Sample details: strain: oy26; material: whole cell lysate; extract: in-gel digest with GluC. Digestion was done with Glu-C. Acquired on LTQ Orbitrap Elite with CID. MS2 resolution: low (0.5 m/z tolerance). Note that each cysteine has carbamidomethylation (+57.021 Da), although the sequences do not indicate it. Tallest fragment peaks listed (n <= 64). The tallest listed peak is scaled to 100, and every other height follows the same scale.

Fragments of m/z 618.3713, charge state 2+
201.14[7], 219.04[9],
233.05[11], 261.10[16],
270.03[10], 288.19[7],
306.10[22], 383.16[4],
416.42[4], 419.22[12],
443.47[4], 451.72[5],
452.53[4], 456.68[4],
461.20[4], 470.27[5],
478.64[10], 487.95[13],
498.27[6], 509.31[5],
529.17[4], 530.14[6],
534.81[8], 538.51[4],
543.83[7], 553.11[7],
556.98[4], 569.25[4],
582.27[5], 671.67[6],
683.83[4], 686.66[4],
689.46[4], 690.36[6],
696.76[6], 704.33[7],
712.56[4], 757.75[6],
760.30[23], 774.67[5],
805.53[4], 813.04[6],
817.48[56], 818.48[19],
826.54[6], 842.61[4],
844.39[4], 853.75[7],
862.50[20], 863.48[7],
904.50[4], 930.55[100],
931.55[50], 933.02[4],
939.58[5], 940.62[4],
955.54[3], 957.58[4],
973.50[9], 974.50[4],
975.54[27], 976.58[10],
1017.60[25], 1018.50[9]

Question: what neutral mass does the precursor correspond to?
Take the m/z, subtract 1.00728, multiply what remains by 2, and you get 1234.728 Da.

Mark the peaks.
| m/z | ion |
|---|---|
| 219.04 | y2 +SL |
| 306.10 | y3 +S |
| 419.22 | y4 +I |
| 862.50 | y8 |
| 975.54 | y9 +I |
| 261.10 | b2 +LF |
| 461.20 | b4 +IS |
| 704.33 | b6 +RS |
| 817.48 | b7 +I |
| 930.55 | b8 +I |
| 1017.60 | b9 +S |
| 201.14 | y2-H2O |
| 288.19 | y3-H2O |
| 844.39 | y8-H2O |
| 957.58 | y9-H2O |
| 233.05 | a2 |
| 818.48 | b7 iso1 |
| 863.48 | y8 iso1 |
| 931.55 | b8 iso1 |
| 976.58 | y9 iso1 |
| 1018.50 | b9 iso1 |

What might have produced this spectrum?
LFISRSIISSL 99%